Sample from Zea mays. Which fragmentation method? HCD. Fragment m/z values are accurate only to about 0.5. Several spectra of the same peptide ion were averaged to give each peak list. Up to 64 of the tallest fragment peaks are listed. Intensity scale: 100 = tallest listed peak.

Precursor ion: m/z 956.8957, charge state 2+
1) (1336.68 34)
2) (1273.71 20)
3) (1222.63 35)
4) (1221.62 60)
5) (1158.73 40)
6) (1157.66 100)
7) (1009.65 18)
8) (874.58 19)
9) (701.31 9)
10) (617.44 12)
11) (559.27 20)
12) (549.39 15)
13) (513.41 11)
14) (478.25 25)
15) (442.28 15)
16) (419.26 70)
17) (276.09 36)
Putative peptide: C[Carbamidomethyl]DDSVDPDAAWYVPM[Oxidation]R
Posterior probability: 90%
Modifications: carbamidomethylation on C1 and oxidation on M15
Chemical formula: C81H117N21O29S2
Fragment annotation:
1) (1336.68 34) y11
2) (1273.71 20) ?
3) (1222.63 35) y10 M+1
4) (1221.62 60) y10
5) (1158.73 40) ?
6) (1157.66 100) ?
7) (1009.65 18) y8
8) (874.58 19) ?
9) (701.31 9) ?
10) (617.44 12) ?
11) (559.27 20) b5-H2O
12) (549.39 15) a5
13) (513.41 11) ?
14) (478.25 25) b4
15) (442.28 15) ?
16) (419.26 70) y3
17) (276.09 36) b2